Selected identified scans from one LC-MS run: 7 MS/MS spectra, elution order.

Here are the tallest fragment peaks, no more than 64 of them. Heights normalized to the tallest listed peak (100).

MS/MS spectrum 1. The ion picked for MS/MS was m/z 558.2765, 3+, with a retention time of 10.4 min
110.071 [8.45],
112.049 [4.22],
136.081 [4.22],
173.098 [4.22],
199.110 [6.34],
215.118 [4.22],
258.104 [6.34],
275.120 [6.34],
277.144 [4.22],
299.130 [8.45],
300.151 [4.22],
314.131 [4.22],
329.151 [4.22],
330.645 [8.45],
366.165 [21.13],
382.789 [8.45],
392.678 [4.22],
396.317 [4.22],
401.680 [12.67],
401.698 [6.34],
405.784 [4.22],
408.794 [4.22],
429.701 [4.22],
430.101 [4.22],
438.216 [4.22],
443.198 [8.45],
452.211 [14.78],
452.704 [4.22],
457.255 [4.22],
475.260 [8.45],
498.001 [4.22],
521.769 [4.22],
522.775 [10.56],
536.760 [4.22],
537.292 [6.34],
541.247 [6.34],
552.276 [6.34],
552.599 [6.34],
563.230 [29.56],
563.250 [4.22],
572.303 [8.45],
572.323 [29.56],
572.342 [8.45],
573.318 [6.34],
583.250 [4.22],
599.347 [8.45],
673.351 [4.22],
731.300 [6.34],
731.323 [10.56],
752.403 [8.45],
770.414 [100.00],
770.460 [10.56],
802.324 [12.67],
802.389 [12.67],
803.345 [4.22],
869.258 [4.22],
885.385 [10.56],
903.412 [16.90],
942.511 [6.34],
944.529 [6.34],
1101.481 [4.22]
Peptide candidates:
1. HHSSGGPAATPTPTAGAR 0.90
Calculated monoisotopic mass: 1671.8077 Da | Intensity explained: 57% | Order not fixed by the main ion series: H1-G6, T14-R18
Peak assignments:
110.071 [8.45] H immonium,
112.049 [4.22] ?,
136.081 [4.22] ?,
173.098 [4.22] ?,
199.110 [6.34] ?,
215.118 [4.22] ?,
258.104 [6.34] ?,
275.120 [6.34] ?,
277.144 [4.22] ?,
299.130 [8.45] ?,
300.151 [4.22] ?,
314.131 [4.22] ?,
329.151 [4.22] ?,
330.645 [8.45] b7²⁺,
366.165 [21.13] b8²⁺,
382.789 [8.45] ?,
392.678 [4.22] b9-H2O²⁺,
396.317 [4.22] ?,
401.680 [12.67] b9²⁺,
401.698 [6.34] ?,
405.784 [4.22] ?,
408.794 [4.22] ?,
429.701 [4.22] ?,
430.101 [4.22] ?,
438.216 [4.22] ?,
443.198 [8.45] b10-H2O²⁺,
452.211 [14.78] b10²⁺,
452.704 [4.22] ?,
457.255 [4.22] y5-H2O,
475.260 [8.45] y5,
498.001 [4.22] ?,
521.769 [4.22] ?,
522.775 [10.56] ?,
536.760 [4.22] ?,
537.292 [6.34] ?,
541.247 [6.34] ?,
552.276 [6.34] precursor-H2O³⁺,
552.599 [6.34] precursor-NH3³⁺,
563.230 [29.56] b6,
563.250 [4.22] ?,
572.303 [8.45] ?,
572.323 [29.56] y6,
572.342 [8.45] ?,
573.318 [6.34] ?,
583.250 [4.22] ?,
599.347 [8.45] ?,
673.351 [4.22] y7,
731.300 [6.34] ?,
731.323 [10.56] b8,
752.403 [8.45] y8-H2O,
770.414 [100.00] y8,
770.460 [10.56] ?,
802.324 [12.67] ?,
802.389 [12.67] ?,
803.345 [4.22] ?,
869.258 [4.22] ?,
885.385 [10.56] b10-H2O,
903.412 [16.90] b10,
942.511 [6.34] y10,
944.529 [6.34] ?,
1101.481 [4.22] ?

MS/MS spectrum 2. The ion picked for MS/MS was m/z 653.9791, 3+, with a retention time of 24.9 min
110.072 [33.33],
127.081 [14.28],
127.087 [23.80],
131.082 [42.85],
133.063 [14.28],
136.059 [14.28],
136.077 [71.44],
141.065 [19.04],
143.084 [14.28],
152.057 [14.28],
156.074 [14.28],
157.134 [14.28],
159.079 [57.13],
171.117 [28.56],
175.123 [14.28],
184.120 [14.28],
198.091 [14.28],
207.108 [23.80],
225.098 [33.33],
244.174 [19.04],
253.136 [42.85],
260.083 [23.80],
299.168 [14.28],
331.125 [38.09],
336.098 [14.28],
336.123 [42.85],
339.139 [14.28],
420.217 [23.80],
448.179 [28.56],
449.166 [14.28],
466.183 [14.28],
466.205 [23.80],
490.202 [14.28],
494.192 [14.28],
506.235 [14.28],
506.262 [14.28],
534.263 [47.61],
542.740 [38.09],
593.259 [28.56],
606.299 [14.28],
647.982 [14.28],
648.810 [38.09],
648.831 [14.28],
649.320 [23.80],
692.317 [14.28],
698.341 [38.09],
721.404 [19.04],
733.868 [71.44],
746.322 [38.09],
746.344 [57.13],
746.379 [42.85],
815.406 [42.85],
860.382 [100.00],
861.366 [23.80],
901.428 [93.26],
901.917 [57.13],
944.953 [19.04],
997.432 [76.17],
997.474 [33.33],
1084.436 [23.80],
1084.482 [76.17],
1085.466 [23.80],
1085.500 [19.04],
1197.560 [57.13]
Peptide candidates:
1. ASGDYAVVISHNPDNGTSR 0.99
Calculated monoisotopic mass: 1958.9082 Da | Intensity explained: 57% | Order not fixed by the main ion series: G3-D4, P13-D14, G16-R19
Peak assignments:
110.072 [33.33] H immonium,
127.081 [14.28] ?,
127.087 [23.80] ?,
131.082 [42.85] a2,
133.063 [14.28] ?,
136.059 [14.28] ?,
136.077 [71.44] Y immonium,
141.065 [19.04] b2-H2O,
143.084 [14.28] ?,
152.057 [14.28] ?,
156.074 [14.28] ?,
157.134 [14.28] ?,
159.079 [57.13] b2,
171.117 [28.56] ?,
175.123 [14.28] ?,
184.120 [14.28] ?,
198.091 [14.28] b3-H2O,
207.108 [23.80] ?,
225.098 [33.33] int SH,
244.174 [19.04] ?,
253.136 [42.85] ?,
260.083 [23.80] ?,
299.168 [14.28] ?,
331.125 [38.09] b4,
336.098 [14.28] ?,
336.123 [42.85] ?,
339.139 [14.28] int SHN,
420.217 [23.80] y4,
448.179 [28.56] ?,
449.166 [14.28] ?,
466.183 [14.28] ?,
466.205 [23.80] ?,
490.202 [14.28] ?,
494.192 [14.28] b5,
506.235 [14.28] ?,
506.262 [14.28] ?,
534.263 [47.61] y5,
542.740 [38.09] y10²⁺,
593.259 [28.56] ?,
606.299 [14.28] ?,
647.982 [14.28] precursor-H2O³⁺,
648.810 [38.09] y12²⁺,
648.831 [14.28] ?,
649.320 [23.80] ?,
692.317 [14.28] ?,
698.341 [38.09] y13²⁺,
721.404 [19.04] ?,
733.868 [71.44] y14²⁺,
746.322 [38.09] ?,
746.344 [57.13] y7,
746.379 [42.85] ?,
815.406 [42.85] y15²⁺,
860.382 [100.00] y8,
861.366 [23.80] ?,
901.428 [93.26] y17²⁺,
901.917 [57.13] ?,
944.953 [19.04] y18²⁺,
997.432 [76.17] y9,
997.474 [33.33] ?,
1084.436 [23.80] ?,
1084.482 [76.17] y10,
1085.466 [23.80] ?,
1085.500 [19.04] ?,
1197.560 [57.13] y11

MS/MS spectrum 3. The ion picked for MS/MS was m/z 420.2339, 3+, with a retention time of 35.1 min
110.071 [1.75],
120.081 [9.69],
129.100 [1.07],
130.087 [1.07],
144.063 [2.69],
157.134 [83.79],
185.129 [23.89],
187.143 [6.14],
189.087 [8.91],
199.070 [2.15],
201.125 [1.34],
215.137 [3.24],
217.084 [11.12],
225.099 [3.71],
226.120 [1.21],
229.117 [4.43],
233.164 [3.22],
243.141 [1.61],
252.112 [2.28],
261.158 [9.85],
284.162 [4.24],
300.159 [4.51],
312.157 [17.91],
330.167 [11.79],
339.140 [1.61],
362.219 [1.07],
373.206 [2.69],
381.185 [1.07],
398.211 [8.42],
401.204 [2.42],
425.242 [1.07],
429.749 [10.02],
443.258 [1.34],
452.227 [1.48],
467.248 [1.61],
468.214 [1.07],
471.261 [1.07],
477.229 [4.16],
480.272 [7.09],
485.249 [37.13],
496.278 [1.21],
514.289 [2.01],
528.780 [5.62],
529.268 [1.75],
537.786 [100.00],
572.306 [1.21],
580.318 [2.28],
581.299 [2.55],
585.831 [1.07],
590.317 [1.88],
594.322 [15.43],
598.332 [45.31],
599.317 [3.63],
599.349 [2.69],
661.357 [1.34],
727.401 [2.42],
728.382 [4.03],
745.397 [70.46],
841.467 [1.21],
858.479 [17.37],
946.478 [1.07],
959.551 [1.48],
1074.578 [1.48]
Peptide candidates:
1. ALDTLFLSHNK 0.99
Calculated monoisotopic mass: 1257.6717 Da | Intensity explained: 94% | Order not fixed by the main ion series: N10-K11
Peak assignments:
110.071 [1.75] H immonium,
120.081 [9.69] F immonium,
129.100 [1.07] ?,
130.087 [1.07] y1-NH3,
144.063 [2.69] ?,
157.134 [83.79] a2,
185.129 [23.89] b2,
187.143 [6.14] int TL-CO,
189.087 [8.91] int DT-CO,
199.070 [2.15] int DT-H2O,
201.125 [1.34] int LS,
215.137 [3.24] int TL,
217.084 [11.12] int DT,
225.099 [3.71] int SH,
226.120 [1.21] ?,
229.117 [4.43] int LD,
233.164 [3.22] ?,
243.141 [1.61] ?,
252.112 [2.28] int HN,
261.158 [9.85] y2,
284.162 [4.24] ?,
300.159 [4.51] b3,
312.157 [17.91] int LDT-H2O,
330.167 [11.79] int LDT,
339.140 [1.61] int SHN,
362.219 [1.07] ?,
373.206 [2.69] y6²⁺,
381.185 [1.07] y3-NH3,
398.211 [8.42] y3,
401.204 [2.42] b4,
425.242 [1.07] ?,
429.749 [10.02] y7²⁺,
443.258 [1.34] ?,
452.227 [1.48] int LSHN,
467.248 [1.61] ?,
468.214 [1.07] y4-NH3,
471.261 [1.07] y8-H2O²⁺,
477.229 [4.16] ?,
480.272 [7.09] y8²⁺,
485.249 [37.13] y4,
496.278 [1.21] b5-H2O,
514.289 [2.01] b5,
528.780 [5.62] y9-H2O²⁺,
529.268 [1.75] y9-NH3²⁺,
537.786 [100.00] y9²⁺,
572.306 [1.21] ?,
580.318 [2.28] y5-H2O,
581.299 [2.55] y5-NH3,
585.831 [1.07] ?,
590.317 [1.88] ?,
594.322 [15.43] y10²⁺,
598.332 [45.31] y5,
599.317 [3.63] ?,
599.349 [2.69] ?,
661.357 [1.34] b6,
727.401 [2.42] y6-H2O,
728.382 [4.03] y6-NH3,
745.397 [70.46] y6,
841.467 [1.21] y7-NH3,
858.479 [17.37] y7,
946.478 [1.07] ?,
959.551 [1.48] ?,
1074.578 [1.48] y9

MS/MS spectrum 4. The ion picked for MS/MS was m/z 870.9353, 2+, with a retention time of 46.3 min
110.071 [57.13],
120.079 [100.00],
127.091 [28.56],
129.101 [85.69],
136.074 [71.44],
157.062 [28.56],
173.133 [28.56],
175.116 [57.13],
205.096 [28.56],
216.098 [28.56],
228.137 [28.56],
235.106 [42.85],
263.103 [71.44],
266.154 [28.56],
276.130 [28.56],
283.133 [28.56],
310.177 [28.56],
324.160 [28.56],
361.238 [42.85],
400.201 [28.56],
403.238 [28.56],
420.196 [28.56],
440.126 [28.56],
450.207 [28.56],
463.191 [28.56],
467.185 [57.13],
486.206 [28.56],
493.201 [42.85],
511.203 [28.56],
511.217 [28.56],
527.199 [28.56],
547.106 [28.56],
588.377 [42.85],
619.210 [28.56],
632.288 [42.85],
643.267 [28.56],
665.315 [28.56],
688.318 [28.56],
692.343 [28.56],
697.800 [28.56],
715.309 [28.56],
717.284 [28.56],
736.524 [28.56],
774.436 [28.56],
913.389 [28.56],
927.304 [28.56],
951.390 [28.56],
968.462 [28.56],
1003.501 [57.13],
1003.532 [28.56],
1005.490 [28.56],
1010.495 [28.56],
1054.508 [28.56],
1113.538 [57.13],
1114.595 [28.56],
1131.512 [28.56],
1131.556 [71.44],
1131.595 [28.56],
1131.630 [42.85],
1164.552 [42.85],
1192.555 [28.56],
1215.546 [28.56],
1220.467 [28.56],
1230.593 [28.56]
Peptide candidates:
1. FDFTVQNDGEQVTLK 0.99
Calculated monoisotopic mass: 1739.8366 Da | Intensity explained: 29% | Order not fixed by the main ion series: F1-D2, F3-T4, N7-D8, G9-E10, Q11-V12, T13-K15
Peak assignments:
110.071 [57.13] ?,
120.079 [100.00] F immonium,
127.091 [28.56] ?,
129.101 [85.69] y1-H2O,
136.074 [71.44] ?,
157.062 [28.56] ?,
173.133 [28.56] ?,
175.116 [57.13] ?,
205.096 [28.56] ?,
216.098 [28.56] ?,
228.137 [28.56] ?,
235.106 [42.85] a2,
263.103 [71.44] b2,
266.154 [28.56] ?,
276.130 [28.56] ?,
283.133 [28.56] ?,
310.177 [28.56] ?,
324.160 [28.56] ?,
361.238 [42.85] y3,
400.201 [28.56] ?,
403.238 [28.56] ?,
420.196 [28.56] ?,
440.126 [28.56] ?,
450.207 [28.56] ?,
463.191 [28.56] ?,
467.185 [57.13] ?,
486.206 [28.56] ?,
493.201 [42.85] b4-H2O,
511.203 [28.56] ?,
511.217 [28.56] b4,
527.199 [28.56] ?,
547.106 [28.56] ?,
588.377 [42.85] y5,
619.210 [28.56] ?,
632.288 [42.85] ?,
643.267 [28.56] ?,
665.315 [28.56] ?,
688.318 [28.56] ?,
692.343 [28.56] ?,
697.800 [28.56] ?,
715.309 [28.56] ?,
717.284 [28.56] ?,
736.524 [28.56] ?,
774.436 [28.56] y7,
913.389 [28.56] ?,
927.304 [28.56] ?,
951.390 [28.56] ?,
968.462 [28.56] ?,
1003.501 [57.13] y9,
1003.532 [28.56] ?,
1005.490 [28.56] ?,
1010.495 [28.56] ?,
1054.508 [28.56] ?,
1113.538 [57.13] y10-H2O,
1114.595 [28.56] ?,
1131.512 [28.56] ?,
1131.556 [71.44] y10,
1131.595 [28.56] ?,
1131.630 [42.85] ?,
1164.552 [42.85] ?,
1192.555 [28.56] ?,
1215.546 [28.56] ?,
1220.467 [28.56] ?,
1230.593 [28.56] ?

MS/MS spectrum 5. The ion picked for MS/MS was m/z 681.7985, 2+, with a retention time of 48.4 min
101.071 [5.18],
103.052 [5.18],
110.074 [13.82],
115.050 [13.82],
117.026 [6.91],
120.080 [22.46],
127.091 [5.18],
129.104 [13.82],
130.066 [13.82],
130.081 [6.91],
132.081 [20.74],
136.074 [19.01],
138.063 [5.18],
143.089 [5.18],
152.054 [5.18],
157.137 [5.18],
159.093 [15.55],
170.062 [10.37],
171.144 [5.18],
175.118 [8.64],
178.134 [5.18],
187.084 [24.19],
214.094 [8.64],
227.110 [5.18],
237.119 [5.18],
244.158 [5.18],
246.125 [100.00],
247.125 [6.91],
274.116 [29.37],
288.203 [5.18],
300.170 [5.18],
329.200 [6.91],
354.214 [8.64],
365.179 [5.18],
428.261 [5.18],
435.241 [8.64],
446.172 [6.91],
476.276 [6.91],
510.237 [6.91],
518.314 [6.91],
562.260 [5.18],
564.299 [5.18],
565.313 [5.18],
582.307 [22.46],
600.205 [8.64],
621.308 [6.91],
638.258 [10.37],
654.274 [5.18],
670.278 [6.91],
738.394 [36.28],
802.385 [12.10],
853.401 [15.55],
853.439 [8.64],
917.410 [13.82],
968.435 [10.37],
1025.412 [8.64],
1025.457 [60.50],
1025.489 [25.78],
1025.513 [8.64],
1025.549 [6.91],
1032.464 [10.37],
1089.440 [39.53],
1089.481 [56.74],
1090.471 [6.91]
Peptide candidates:
1. SWGDDGYFM(ox)IR 0.99
Calculated monoisotopic mass: 1361.5710 Da | Intensity explained: 44% | Order not fixed by the main ion series: S1-W2, G6-Y7
Peak assignments:
101.071 [5.18] ?,
103.052 [5.18] ?,
110.074 [13.82] ?,
115.050 [13.82] ?,
117.026 [6.91] ?,
120.080 [22.46] F immonium,
127.091 [5.18] ?,
129.104 [13.82] ?,
130.066 [13.82] ?,
130.081 [6.91] ?,
132.081 [20.74] ?,
136.074 [19.01] Y immonium,
138.063 [5.18] ?,
143.089 [5.18] ?,
152.054 [5.18] ?,
157.137 [5.18] ?,
159.093 [15.55] W immonium,
170.062 [10.37] ?,
171.144 [5.18] ?,
175.118 [8.64] y1,
178.134 [5.18] ?,
187.084 [24.19] ?,
214.094 [8.64] ?,
227.110 [5.18] ?,
237.119 [5.18] ?,
244.158 [5.18] ?,
246.125 [100.00] a2,
247.125 [6.91] ?,
274.116 [29.37] b2,
288.203 [5.18] y2,
300.170 [5.18] ?,
329.200 [6.91] ?,
354.214 [8.64] ?,
365.179 [5.18] ?,
428.261 [5.18] ?,
435.241 [8.64] y3,
446.172 [6.91] b4,
476.276 [6.91] ?,
510.237 [6.91] ?,
518.314 [6.91] ?,
562.260 [5.18] ?,
564.299 [5.18] y4-H2O,
565.313 [5.18] ?,
582.307 [22.46] y4,
600.205 [8.64] b6-H2O,
621.308 [6.91] ?,
638.258 [10.37] ?,
654.274 [5.18] ?,
670.278 [6.91] ?,
738.394 [36.28] y6-CH4SO,
802.385 [12.10] y6,
853.401 [15.55] ?,
853.439 [8.64] ?,
917.410 [13.82] y7,
968.435 [10.37] ?,
1025.412 [8.64] ?,
1025.457 [60.50] ?,
1025.489 [25.78] ?,
1025.513 [8.64] ?,
1025.549 [6.91] ?,
1032.464 [10.37] y8,
1089.440 [39.53] ?,
1089.481 [56.74] y9,
1090.471 [6.91] ?

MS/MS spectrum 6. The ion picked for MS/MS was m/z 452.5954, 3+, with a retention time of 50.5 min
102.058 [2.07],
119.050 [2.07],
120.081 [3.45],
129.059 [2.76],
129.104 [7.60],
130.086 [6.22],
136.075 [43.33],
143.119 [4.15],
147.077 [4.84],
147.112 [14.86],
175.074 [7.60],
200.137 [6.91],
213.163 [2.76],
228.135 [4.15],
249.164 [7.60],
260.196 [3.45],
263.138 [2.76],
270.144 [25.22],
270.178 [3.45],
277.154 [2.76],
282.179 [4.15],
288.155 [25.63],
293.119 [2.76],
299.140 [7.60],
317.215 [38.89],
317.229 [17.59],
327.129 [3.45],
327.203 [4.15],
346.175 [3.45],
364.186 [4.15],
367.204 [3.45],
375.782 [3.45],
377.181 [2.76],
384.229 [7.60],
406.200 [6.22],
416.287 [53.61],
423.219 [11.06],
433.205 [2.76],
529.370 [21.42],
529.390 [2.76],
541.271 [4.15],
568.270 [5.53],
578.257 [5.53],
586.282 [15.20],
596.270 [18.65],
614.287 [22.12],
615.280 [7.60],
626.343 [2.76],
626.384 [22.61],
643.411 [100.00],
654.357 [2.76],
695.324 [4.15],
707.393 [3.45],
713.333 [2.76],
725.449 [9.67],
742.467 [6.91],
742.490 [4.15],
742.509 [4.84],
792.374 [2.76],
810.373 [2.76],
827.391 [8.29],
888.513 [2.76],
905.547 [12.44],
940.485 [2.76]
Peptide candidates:
1. SSLYYVNLVGIK 0.99
Calculated monoisotopic mass: 1354.7497 Da | Intensity explained: 77% | Order not fixed by the main ion series: none
Peak assignments:
102.058 [2.07] ?,
119.050 [2.07] ?,
120.081 [3.45] ?,
129.059 [2.76] ?,
129.104 [7.60] y1-H2O,
130.086 [6.22] y1-NH3,
136.075 [43.33] Y immonium,
143.119 [4.15] ?,
147.077 [4.84] a2,
147.112 [14.86] y1,
175.074 [7.60] b2,
200.137 [6.91] y4-NH3²⁺,
213.163 [2.76] ?,
228.135 [4.15] int NL,
249.164 [7.60] ?,
260.196 [3.45] y2,
263.138 [2.76] int YV,
270.144 [25.22] b3-H2O,
270.178 [3.45] ?,
277.154 [2.76] int LY,
282.179 [4.15] ?,
288.155 [25.63] b3,
293.119 [2.76] ?,
299.140 [7.60] ?,
317.215 [38.89] y3,
317.229 [17.59] ?,
327.129 [3.45] ?,
327.203 [4.15] int VNL,
346.175 [3.45] int SLY-H2O,
364.186 [4.15] int SLY,
367.204 [3.45] ?,
375.782 [3.45] ?,
377.181 [2.76] int YVN,
384.229 [7.60] ?,
406.200 [6.22] ?,
416.287 [53.61] y4,
423.219 [11.06] ?,
433.205 [2.76] b4-H2O,
529.370 [21.42] y5,
529.390 [2.76] ?,
541.271 [4.15] ?,
568.270 [5.53] ?,
578.257 [5.53] ?,
586.282 [15.20] a5,
596.270 [18.65] b5-H2O,
614.287 [22.12] b5,
615.280 [7.60] ?,
626.343 [2.76] y11-NH3²⁺,
626.384 [22.61] y6-NH3,
643.411 [100.00] y6,
654.357 [2.76] ?,
695.324 [4.15] ?,
707.393 [3.45] ?,
713.333 [2.76] ?,
725.449 [9.67] y7-NH3,
742.467 [6.91] ?,
742.490 [4.15] y7,
742.509 [4.84] ?,
792.374 [2.76] ?,
810.373 [2.76] b7-NH3,
827.391 [8.29] b7,
888.513 [2.76] y8-NH3,
905.547 [12.44] y8,
940.485 [2.76] b8

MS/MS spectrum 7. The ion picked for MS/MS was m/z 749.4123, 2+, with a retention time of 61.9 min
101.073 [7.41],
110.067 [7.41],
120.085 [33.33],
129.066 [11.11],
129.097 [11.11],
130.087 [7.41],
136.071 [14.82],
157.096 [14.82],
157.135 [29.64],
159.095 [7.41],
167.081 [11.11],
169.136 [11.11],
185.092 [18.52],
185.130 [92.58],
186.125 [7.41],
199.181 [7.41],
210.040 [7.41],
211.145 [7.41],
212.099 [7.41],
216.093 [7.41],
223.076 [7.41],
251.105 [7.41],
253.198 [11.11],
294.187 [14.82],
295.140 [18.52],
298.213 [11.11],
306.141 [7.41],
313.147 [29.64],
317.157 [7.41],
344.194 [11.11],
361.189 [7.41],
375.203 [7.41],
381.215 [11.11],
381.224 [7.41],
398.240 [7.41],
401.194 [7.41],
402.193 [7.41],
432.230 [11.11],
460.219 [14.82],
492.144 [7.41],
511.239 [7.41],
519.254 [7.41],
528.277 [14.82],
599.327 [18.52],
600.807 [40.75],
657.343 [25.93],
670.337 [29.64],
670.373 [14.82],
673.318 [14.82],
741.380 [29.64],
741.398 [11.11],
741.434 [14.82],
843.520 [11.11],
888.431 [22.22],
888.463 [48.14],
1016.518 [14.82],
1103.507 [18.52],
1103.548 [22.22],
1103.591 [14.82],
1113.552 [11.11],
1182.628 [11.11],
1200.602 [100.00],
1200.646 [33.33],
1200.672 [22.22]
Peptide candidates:
1. IALPSQFAAAFSFK 0.99
Calculated monoisotopic mass: 1496.8028 Da | Intensity explained: 48% | Order not fixed by the main ion series: I1-A2, S12-K14
Peak assignments:
101.073 [7.41] ?,
110.067 [7.41] ?,
120.085 [33.33] ?,
129.066 [11.11] ?,
129.097 [11.11] ?,
130.087 [7.41] y1-NH3,
136.071 [14.82] ?,
157.096 [14.82] int PS-CO,
157.135 [29.64] a2,
159.095 [7.41] ?,
167.081 [11.11] int PS-H2O,
169.136 [11.11] ?,
185.092 [18.52] int PS,
185.130 [92.58] b2,
186.125 [7.41] ?,
199.181 [7.41] ?,
210.040 [7.41] ?,
211.145 [7.41] int LP,
212.099 [7.41] ?,
216.093 [7.41] ?,
223.076 [7.41] ?,
251.105 [7.41] ?,
253.198 [11.11] ?,
294.187 [14.82] ?,
295.140 [18.52] ?,
298.213 [11.11] b3,
306.141 [7.41] ?,
313.147 [29.64] ?,
317.157 [7.41] ?,
344.194 [11.11] ?,
361.189 [7.41] int FAAA,
375.203 [7.41] ?,
381.215 [11.11] y3,
381.224 [7.41] ?,
398.240 [7.41] ?,
401.194 [7.41] ?,
402.193 [7.41] ?,
432.230 [11.11] ?,
460.219 [14.82] int PSQF,
492.144 [7.41] ?,
511.239 [7.41] ?,
519.254 [7.41] ?,
528.277 [14.82] y4,
599.327 [18.52] y5,
600.807 [40.75] y11²⁺,
657.343 [25.93] y12²⁺,
670.337 [29.64] ?,
670.373 [14.82] ?,
673.318 [14.82] ?,
741.380 [29.64] ?,
741.398 [11.11] y7,
741.434 [14.82] ?,
843.520 [11.11] ?,
888.431 [22.22] ?,
888.463 [48.14] y8,
1016.518 [14.82] y9,
1103.507 [18.52] ?,
1103.548 [22.22] y10,
1103.591 [14.82] ?,
1113.552 [11.11] ?,
1182.628 [11.11] ?,
1200.602 [100.00] y11,
1200.646 [33.33] ?,
1200.672 [22.22] ?

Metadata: The analysed material came from Cannabis sativa. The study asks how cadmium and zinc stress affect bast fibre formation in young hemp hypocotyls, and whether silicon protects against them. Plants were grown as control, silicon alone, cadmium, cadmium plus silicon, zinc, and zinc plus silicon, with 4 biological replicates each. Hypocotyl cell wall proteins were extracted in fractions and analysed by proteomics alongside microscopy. Sample details: material: hypocotyl; treatment: cadmium + silicon. The protease used was trypsin. Fragmentation by CID; spectra measured on TripleTOF 6600.